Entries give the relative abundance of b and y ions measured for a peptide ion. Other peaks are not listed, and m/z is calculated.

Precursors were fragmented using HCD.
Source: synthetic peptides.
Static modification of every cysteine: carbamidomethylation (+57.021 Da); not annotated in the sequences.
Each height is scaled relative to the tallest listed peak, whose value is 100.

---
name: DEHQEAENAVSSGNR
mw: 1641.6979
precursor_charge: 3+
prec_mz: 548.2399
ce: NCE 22
peak_list:
- [175.119, 1, "y1"]
- [245.077, 1, "b2"]
- [260.627, 3, "y5++"]
- [310.162, 6, "y6++"]
- [346.183, 9, "y3"]
- [355.641, 1, "b6++"]
- [402.702, 2, "y8++"]
- [420.162, 3, "b7++"]
- [433.215, 15, "y4"]
- [477.183, 21, "b8++"]
- [512.702, 64, "b9++"]
- [520.247, 100, "y5"]
- [562.236, 12, "b10++"]
- [605.752, 5, "b11++"]
- [619.316, 27, "y6"]
- [639.237, 2, "b5"]
- [690.353, 4, "y7"]
- [710.274, 5, "b6"]
- [804.396, 2, "y8"]
- [839.317, 8, "b7"]
- [953.360, 6, "b8"]
- [1024.397, 26, "b9"]
- [1123.465, 1, "b10"]

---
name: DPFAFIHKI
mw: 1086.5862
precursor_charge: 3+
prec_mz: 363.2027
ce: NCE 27
peak_list:
- [132.102, 14, "y1"]
- [199.132, 19, "y3++"]
- [213.087, 12, "b2"]
- [260.197, 37, "y2"]
- [329.208, 12, "y5++"]
- [364.726, 40, "y6++"]
- [397.256, 100, "y3"]
- [438.261, 24, "y7++"]
- [510.340, 28, "y4"]
- [657.408, 55, "y5"]
- [728.445, 32, "y6"]

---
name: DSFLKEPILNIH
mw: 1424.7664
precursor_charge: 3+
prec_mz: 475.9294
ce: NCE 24
peak_list:
- [156.077, 31, "y1"]
- [203.066, 24, "b2"]
- [248.648, 8, "y4++"]
- [269.161, 11, "y2"]
- [305.190, 1, "y5++"]
- [350.135, 7, "b3"]
- [353.716, 26, "y6++"]
- [360.682, 3, "b6++"]
- [383.204, 21, "y3"]
- [409.208, 15, "b7++"]
- [463.219, 7, "b4"]
- [465.750, 1, "b8++"]
- [482.285, 21, "y8++"]
- [496.288, 100, "y4"]
- [538.827, 32, "y9++"]
- [591.314, 4, "b5"]
- [609.372, 10, "y5"]
- [612.361, 56, "y10++"]
- [655.877, 5, "y11++"]
- [706.425, 24, "y6"]
- [720.356, 31, "b6"]
- [817.409, 23, "b7"]
- [835.467, 6, "y7"]
- [930.493, 6, "b8"]
- [963.562, 2, "y8"]

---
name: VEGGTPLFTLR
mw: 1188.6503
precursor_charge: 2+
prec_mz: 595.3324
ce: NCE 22
peak_list:
- [175.119, 2, "y1"]
- [229.118, 77, "b2"]
- [286.140, 6, "b3"]
- [288.203, 2, "y2"]
- [343.161, 4, "b4"]
- [373.732, 8, "y6++"]
- [389.251, 7, "y3"]
- [424.255, 1, "y7++"]
- [444.209, 23, "b5"]
- [481.277, 1, "y9++"]
- [536.319, 7, "y4"]
- [541.262, 1, "b6"]
- [545.798, 10, "y10++"]
- [649.403, 2, "y5"]
- [654.346, 2, "b7"]
- [746.456, 100, "y6"]
- [801.414, 2, "b8"]
- [847.504, 7, "y7"]
- [902.462, 1, "b9"]
- [904.525, 7, "y8"]
- [961.547, 98, "y9"]
- [1015.546, 1, "b10"]
- [1090.589, 7, "y10"]

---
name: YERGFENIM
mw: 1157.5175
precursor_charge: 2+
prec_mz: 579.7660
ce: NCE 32
peak_list:
- [150.058, 22, "y1"]
- [263.142, 7, "y2"]
- [391.677, 3, "b6++"]
- [448.698, 7, "b7++"]
- [449.214, 5, "b3"]
- [505.241, 2, "b8++"]
- [653.296, 9, "y5"]
- [653.304, 9, "b5"]
- [782.347, 27, "b6"]
- [866.419, 2, "y7"]
- [896.390, 100, "b7"]
- [1009.474, 8, "b8"]

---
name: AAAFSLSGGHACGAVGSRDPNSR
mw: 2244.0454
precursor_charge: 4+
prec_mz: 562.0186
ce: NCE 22
peak_list:
- [143.081, 24, "b2"]
- [214.119, 18, "b3"]
- [361.187, 9, "b4"]
- [448.219, 3, "b5"]
- [473.247, 3, "y4"]
- [494.252, 2, "y9++"]
- [514.239, 2, "y15+++"]
- [533.246, 13, "y16+++"]
- [558.281, 8, "y11++"]
- [561.303, 19, "b6"]
- [599.952, 33, "y18+++"]
- [628.963, 100, "y19+++"]
- [638.297, 2, "y12++"]
- [648.335, 2, "b7"]
- [677.985, 68, "y20+++"]
- [701.664, 97, "y21+++"]
- [725.343, 7, "y22+++"]
- [842.882, 4, "y17++"]

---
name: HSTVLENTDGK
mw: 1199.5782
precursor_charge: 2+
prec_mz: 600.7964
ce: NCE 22
peak_list:
- [204.134, 48, "y2"]
- [225.098, 82, "b2"]
- [425.214, 11, "b4"]
- [667.341, 12, "b6"]
- [776.378, 35, "y7"]
- [875.447, 29, "y8"]
- [976.495, 100, "y9"]
- [997.458, 43, "b9"]
- [1063.527, 91, "y10"]

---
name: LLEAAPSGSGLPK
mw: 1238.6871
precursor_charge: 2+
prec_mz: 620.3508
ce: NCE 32
peak_list:
- [147.113, 1, "y1"]
- [227.175, 35, "b2"]
- [244.166, 14, "y2"]
- [356.218, 13, "b3"]
- [371.708, 16, "y8++"]
- [407.227, 3, "y9++"]
- [414.271, 3, "y4"]
- [427.255, 9, "b4"]
- [498.292, 4, "b5"]
- [501.303, 2, "y5"]
- [507.267, 1, "y11++"]
- [558.325, 4, "y6"]
- [645.357, 6, "y7"]
- [742.409, 100, "y8"]
- [813.446, 25, "y9"]
- [884.484, 26, "y10"]
- [996.536, 2, "b11"]
- [1013.526, 34, "y11"]
- [1126.610, 2, "y12"]

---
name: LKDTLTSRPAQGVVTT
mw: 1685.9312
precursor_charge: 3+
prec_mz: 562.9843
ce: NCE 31
peak_list:
- [120.066, 51, "y1"]
- [221.113, 66, "y2"]
- [242.186, 18, "b2"]
- [320.182, 3, "y3"]
- [357.213, 11, "b3"]
- [458.261, 8, "b4"]
- [458.267, 8, "b8++"]
- [542.311, 4, "b10++"]
- [571.345, 7, "b5"]
- [604.330, 1, "y6"]
- [606.341, 10, "b11++"]
- [634.852, 62, "b12++"]
- [672.393, 3, "b6"]
- [675.367, 12, "y7"]
- [684.386, 100, "b13++"]
- [733.920, 52, "b14++"]
- [759.425, 1, "b7"]
- [784.444, 11, "b15++"]
- [915.526, 5, "b8"]
- [1012.579, 1, "b9"]
- [1083.616, 1, "b10"]
- [1211.674, 1, "b11"]
- [1268.696, 2, "b12"]
- [1367.764, 3, "b13"]